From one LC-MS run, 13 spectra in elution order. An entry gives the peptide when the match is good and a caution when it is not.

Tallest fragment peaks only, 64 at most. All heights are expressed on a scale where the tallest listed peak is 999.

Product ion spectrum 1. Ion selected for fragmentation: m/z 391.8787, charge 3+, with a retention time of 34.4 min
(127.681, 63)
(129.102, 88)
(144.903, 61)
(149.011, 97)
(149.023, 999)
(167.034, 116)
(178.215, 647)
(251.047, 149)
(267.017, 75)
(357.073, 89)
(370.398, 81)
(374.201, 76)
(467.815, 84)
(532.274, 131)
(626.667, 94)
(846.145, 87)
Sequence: KKQQEAQGEK, uncertain
Fragment matches:
532.274	y5
129.102	b2++

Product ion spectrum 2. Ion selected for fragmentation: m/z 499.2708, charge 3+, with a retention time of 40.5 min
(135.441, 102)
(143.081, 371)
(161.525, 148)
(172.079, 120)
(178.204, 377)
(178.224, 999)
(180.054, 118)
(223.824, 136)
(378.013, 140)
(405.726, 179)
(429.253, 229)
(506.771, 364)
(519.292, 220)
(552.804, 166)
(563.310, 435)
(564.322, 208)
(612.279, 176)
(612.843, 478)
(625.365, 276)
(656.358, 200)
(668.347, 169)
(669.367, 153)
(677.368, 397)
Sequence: none found

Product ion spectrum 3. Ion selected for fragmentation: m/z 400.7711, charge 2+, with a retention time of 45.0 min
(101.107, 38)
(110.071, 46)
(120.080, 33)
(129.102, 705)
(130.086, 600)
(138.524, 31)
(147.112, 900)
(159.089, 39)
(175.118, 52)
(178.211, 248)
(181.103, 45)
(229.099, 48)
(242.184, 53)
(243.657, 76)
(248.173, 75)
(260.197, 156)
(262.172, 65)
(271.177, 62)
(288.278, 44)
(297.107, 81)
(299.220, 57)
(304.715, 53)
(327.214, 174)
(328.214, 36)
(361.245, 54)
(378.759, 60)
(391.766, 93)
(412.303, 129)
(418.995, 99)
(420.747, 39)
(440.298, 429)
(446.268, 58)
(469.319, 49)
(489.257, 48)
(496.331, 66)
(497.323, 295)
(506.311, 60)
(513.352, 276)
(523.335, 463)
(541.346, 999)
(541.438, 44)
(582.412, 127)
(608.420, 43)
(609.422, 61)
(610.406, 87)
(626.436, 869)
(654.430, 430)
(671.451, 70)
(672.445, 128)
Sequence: unknown

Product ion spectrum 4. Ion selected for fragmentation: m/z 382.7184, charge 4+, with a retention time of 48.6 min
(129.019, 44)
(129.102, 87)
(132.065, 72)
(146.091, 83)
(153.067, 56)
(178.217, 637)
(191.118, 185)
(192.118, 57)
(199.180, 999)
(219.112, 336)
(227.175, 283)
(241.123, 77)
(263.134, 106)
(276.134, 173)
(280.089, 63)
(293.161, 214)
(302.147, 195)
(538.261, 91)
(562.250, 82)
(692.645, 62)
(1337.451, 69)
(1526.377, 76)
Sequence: none found

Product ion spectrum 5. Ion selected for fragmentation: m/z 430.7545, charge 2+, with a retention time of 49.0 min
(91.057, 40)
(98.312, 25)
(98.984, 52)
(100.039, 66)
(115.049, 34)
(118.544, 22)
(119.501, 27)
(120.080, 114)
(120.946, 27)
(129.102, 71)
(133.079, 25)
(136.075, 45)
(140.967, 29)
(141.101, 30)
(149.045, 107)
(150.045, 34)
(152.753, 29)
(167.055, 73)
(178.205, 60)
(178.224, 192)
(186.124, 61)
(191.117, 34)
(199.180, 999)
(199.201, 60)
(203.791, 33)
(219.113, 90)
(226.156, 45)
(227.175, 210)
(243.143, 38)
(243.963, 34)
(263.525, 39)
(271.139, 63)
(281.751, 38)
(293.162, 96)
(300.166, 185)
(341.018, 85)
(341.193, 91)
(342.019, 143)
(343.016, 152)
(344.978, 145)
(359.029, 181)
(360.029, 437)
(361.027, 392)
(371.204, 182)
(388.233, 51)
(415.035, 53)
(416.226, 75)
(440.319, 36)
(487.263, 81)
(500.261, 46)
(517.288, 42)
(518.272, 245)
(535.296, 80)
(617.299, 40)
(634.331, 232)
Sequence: not identified

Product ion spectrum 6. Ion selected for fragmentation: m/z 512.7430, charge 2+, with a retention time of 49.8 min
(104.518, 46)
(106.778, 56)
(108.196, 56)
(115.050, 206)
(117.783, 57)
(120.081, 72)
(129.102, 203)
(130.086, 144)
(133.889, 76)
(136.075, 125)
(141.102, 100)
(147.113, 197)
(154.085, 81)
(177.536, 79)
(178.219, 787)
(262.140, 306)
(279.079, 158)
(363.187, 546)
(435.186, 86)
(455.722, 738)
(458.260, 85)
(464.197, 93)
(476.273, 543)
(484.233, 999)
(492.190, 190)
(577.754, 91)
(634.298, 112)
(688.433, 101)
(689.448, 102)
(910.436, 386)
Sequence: no reliable match

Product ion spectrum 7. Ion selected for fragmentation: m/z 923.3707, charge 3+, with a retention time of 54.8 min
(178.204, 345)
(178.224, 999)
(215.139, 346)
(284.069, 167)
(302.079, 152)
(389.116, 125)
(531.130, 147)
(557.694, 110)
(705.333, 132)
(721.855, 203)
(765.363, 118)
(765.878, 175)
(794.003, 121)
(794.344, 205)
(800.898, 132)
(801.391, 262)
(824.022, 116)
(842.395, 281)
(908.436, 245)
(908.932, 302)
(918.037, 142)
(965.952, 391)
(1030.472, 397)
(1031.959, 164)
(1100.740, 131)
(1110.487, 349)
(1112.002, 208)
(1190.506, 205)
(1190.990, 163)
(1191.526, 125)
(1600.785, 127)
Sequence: none found

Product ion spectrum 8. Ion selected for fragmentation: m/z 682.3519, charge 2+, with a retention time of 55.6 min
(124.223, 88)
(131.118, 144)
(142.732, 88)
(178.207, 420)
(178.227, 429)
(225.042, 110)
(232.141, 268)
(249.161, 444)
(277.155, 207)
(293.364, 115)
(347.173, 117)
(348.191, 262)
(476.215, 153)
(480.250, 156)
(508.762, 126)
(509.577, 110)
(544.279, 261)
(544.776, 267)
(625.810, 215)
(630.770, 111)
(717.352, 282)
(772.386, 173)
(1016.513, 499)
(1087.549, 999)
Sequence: no reliable match

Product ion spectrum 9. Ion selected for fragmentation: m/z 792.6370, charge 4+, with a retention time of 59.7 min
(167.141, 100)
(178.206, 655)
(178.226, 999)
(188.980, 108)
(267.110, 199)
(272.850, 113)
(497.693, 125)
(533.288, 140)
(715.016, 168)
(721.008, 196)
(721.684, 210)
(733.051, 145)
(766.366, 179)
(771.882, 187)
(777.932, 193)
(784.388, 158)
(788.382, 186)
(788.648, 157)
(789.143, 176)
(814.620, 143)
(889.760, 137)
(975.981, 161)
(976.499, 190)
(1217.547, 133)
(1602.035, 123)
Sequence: not identified

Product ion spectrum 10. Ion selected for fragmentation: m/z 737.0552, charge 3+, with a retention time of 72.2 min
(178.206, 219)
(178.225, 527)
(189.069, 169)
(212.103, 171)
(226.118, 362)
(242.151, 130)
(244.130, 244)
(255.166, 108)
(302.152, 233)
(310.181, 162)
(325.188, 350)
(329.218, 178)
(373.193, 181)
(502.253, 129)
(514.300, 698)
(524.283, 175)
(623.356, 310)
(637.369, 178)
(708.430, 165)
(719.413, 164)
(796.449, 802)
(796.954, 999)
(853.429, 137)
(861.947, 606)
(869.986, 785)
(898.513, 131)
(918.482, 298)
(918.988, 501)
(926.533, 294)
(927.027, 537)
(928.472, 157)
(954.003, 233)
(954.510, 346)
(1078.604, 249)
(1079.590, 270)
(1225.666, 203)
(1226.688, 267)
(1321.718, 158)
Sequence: no confident match

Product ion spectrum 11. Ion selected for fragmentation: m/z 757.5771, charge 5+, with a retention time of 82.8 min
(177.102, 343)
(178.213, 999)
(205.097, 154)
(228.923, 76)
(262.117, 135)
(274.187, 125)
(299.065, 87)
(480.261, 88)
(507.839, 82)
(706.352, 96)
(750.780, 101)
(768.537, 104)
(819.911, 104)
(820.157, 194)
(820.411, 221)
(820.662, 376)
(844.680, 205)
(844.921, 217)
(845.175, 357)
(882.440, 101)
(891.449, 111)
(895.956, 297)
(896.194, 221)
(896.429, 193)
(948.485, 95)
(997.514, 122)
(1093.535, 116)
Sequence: unknown

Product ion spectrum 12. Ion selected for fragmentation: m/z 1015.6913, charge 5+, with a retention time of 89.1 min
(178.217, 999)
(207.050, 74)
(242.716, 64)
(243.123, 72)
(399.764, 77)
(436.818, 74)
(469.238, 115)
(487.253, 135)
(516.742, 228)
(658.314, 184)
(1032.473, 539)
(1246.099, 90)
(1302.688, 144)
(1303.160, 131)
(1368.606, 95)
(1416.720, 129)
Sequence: none found

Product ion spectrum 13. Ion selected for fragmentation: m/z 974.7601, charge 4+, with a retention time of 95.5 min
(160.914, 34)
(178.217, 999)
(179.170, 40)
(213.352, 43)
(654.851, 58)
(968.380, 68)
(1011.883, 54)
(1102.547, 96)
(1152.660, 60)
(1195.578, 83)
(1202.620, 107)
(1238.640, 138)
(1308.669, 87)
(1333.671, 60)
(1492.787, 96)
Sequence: unknown

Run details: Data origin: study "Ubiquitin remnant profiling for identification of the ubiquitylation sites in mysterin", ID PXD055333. The sample analysed here came from Homo sapiens. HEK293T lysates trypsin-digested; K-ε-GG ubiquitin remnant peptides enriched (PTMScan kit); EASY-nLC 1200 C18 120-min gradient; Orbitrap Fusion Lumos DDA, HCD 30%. Conditions of this sample: strain: HEK293T; material: cells; extract: K-ε-GG ubiquitin remnant peptide enrichment. Proteolysis: trypsin. The measurements used Orbitrap Fusion Lumos as the mass spectrometer and HCD for fragmentation.